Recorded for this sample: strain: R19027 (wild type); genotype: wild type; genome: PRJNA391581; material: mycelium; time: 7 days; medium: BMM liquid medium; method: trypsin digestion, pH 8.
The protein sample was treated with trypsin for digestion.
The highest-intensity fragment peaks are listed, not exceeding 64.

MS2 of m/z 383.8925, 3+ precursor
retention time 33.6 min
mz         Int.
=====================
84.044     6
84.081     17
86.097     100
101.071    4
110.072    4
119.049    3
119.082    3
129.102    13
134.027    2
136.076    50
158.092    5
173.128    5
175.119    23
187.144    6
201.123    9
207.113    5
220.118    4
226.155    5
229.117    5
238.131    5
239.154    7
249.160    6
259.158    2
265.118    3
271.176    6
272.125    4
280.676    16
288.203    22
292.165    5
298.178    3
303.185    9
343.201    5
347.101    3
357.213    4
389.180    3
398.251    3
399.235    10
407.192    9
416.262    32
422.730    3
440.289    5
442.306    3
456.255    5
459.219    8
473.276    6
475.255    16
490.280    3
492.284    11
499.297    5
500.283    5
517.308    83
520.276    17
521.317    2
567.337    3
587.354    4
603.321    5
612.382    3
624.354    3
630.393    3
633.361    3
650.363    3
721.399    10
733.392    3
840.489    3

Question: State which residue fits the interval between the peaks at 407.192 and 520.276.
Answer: Taking the difference yields 113.084, in agreement with leucine or isoleucine (L/I), residue mass 113.084.

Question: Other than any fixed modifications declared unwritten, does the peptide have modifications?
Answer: Negative.

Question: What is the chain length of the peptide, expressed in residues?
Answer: Its length is 9 residues.

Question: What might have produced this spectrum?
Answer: YKDLITQLR
Certainty: confident

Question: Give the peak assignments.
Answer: imm Q-NH3 (84.04), imm K-NH3 (84.08), imm L/I (86.10), imm Q (101.07), imm Y (136.08), y1-NH3 (158.09), y1 (175.12), internal DL-CO (201.12), internal DL (229.12), y4^2+ (259.16), y2-NH3 (271.18), y2 (288.20), b2 (292.17), internal KDL (357.21), b3-H2O (389.18), y3-H2O (398.25), y3-NH3 (399.24), b3 (407.19), y3 (416.26), b7-H2O^2+ (422.73), a4 (492.28), y4-H2O (499.30), y4-NH3 (500.28), y4 (517.31), b4 (520.28), y5-H2O (612.38), y5 (630.39), b5 (633.36), y7-H2O (840.49)

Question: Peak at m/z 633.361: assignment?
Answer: m/z 633.361 is due to b5, that is, the first 5 residues (YKDLI), charge 1+.

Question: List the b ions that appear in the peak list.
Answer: b2, b3, b4 and b5.